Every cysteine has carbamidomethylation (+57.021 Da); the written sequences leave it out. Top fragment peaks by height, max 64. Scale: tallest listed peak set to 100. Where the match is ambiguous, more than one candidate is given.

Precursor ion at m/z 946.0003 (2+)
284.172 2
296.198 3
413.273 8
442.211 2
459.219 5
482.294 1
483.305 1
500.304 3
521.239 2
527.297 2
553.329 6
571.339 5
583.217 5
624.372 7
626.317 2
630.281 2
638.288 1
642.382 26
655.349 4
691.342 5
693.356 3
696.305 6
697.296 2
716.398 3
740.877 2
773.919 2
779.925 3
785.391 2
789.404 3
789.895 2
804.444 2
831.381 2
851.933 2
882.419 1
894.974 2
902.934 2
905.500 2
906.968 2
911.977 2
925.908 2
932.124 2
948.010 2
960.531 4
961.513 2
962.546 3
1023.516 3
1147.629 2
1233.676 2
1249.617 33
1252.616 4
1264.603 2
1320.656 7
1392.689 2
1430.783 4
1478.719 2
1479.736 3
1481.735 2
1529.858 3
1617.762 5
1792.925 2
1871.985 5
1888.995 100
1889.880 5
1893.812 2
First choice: VTLVSAAPEK[hydroxyisobutyryl]LICEM[Oxidation]K (confidence 90%)
Elemental formula: C82H143N19O27S2
Calculated monoisotopic mass: 1889.9842 Da
Error: +1.0 ppm
Backbone bonds with an ion: 8 of 15
Protein match: Acyl-coenzyme A thioesterase 13 (Acot13, Q9CQR4)
Protein positions: 28-43
Protein's organism: Mus musculus
Neutral mass: 1889.986 Da
Residues the ladder does not order: V1-L3, P8-E9, K10-L11, C13-K16
Marked peaks: {"583.217": "y4+", "696.305": "y5+", "1023.516": "y7+", "1249.617": "y9+", "1320.656": "y10+", "1478.719": "y12+", "789.404": "y13++", "413.273": "b4+", "500.304": "b5+", "571.339": "b6+", "642.382": "b7+", "296.198": "b3-H2O+", "482.294": "b5-H2O+", "553.329": "b6-H2O+", "624.372": "b7-H2O+"}

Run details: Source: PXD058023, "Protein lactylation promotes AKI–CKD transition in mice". Source species: Mus musculus. Conditions of this sample: material: kidney. The digestion used trypsin. What were the spectra measured on? timsTOF Pro. Peaks come from MaxQuant's processed lists, in which most multiply charged fragments are given as 1+.